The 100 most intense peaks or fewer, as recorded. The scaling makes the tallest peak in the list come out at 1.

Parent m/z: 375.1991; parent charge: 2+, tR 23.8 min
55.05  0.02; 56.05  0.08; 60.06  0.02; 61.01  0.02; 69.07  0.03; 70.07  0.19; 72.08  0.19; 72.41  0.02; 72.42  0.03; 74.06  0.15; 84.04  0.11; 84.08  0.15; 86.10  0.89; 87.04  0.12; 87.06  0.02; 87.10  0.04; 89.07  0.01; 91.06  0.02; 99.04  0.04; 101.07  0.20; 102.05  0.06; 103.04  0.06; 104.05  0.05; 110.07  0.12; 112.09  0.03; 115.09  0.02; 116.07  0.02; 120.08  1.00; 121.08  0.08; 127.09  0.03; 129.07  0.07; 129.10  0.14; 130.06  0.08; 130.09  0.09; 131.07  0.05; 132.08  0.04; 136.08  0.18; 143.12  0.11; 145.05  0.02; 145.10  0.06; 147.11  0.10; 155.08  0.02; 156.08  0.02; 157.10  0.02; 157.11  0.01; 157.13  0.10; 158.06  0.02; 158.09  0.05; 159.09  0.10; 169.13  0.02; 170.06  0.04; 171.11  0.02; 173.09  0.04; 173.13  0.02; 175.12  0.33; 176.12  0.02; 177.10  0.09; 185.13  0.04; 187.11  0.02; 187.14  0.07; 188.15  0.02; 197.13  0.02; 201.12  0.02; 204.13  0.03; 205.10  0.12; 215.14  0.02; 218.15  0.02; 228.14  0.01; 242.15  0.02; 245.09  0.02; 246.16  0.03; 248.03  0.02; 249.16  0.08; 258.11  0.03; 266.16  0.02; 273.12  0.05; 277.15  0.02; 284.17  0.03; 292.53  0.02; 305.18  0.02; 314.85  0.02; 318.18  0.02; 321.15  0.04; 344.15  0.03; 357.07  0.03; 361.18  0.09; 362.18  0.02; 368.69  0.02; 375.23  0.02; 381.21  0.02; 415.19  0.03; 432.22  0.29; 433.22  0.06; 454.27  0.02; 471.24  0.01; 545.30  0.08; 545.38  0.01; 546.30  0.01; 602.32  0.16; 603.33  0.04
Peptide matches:
- FGIAADR (98%)
Mass error: -4.2 ppm
Bond coverage: 5 of 6
Protein match: Diaminopimelate decarboxylase (lysA, A0A0K2G781)
Protein's organism: Nitrospira moscoviensis
Measured neutral mass: 748.384 Da
Matched peaks: 120.08 immonium F | 86.10 immonium L/I | 175.12 y1 | 432.22 y4 | 602.32 y6 | 205.10 b2 | 143.12 int(GI-CO) | 157.13 int(IA-CO) | 177.10 a2 | 361.18 y3 | 121.08 immonium F isotope | 545.30 y5 | 433.22 y4 isotope | 273.12 y2-NH3 | 158.09 y1-NH3 | 87.10 immonium L/I isotope | 603.33 y6 isotope | 185.13 int(IA) | 344.15 y3-NH3 | 112.09 immonium R-NH3 | 415.19 y4-NH3 | 258.11 int(AAD) | 176.12 y1 isotope | 242.15 int(GIA) | 362.18 y3 isotope | 171.11 int(GI) | 318.18 b3 | 157.11 y1-H2O | 546.30 y5 isotope

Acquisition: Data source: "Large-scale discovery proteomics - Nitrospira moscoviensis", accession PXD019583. Organism(s): Nitrospira moscoviensis. Recorded for this sample: run type: fraction series; strain: M-1; genome: NZ_CP011801.1; material: cells; medium: NOB mineral salts medium with nitrite; setting: membrane bioreactor, steady state; extract: soluble protein fraction, high pH reversed-phase fractionated; fraction: high pH fraction 3. Protease for the digest: trypsin. Measured on Q Exactive.